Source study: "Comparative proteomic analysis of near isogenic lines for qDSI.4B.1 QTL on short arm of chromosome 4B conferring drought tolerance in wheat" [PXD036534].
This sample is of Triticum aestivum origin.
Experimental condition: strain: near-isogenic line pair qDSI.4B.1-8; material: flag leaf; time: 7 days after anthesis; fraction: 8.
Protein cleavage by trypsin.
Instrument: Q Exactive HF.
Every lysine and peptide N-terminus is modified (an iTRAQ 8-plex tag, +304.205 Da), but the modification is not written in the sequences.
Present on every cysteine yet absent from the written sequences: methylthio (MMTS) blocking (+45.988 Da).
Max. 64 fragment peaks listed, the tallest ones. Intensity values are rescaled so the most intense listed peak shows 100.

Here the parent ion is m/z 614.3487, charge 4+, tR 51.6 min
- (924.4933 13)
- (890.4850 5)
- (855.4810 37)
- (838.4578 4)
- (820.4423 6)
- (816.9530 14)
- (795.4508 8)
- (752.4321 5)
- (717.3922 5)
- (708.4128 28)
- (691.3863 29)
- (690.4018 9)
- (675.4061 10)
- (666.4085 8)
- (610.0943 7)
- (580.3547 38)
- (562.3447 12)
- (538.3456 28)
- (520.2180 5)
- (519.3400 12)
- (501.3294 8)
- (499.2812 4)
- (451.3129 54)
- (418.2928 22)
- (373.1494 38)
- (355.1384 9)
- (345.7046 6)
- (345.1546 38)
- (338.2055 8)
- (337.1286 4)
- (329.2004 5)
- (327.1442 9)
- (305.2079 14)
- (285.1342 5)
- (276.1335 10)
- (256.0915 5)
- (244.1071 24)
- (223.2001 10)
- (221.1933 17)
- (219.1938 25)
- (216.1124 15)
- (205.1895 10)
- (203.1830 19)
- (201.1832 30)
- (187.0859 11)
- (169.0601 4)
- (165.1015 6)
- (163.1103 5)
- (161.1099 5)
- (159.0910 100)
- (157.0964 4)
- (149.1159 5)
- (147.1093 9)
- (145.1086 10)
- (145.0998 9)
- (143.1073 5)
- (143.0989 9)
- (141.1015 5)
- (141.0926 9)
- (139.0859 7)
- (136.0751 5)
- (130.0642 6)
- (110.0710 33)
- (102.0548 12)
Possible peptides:
1) LTFEEFKEFHSK	very high, 99%
Theoretical neutral mass: 2453.3723 Da
Share of listed intensity explained: 29%
Cleavages seen: 10 of 11
Residues the ladder does not order: F6-K7
Peak annotations: 102.0548 imm E, 110.0710 imm H, 305.2079 tag ion, 329.2004 y3-H2O++, 338.2055 y3++, 418.2928 b1, 451.3129 y1, 501.3294 b2-H2O, 519.3400 b2, 538.3456 y2, 610.0943 precursor-NH3++++, 666.4085 b3, 675.4061 y3, 752.4321 b7++, 795.4508 b4, 816.9530 b8++, 838.4578 internal EEFK, 890.4850 b9++, 924.4933 b5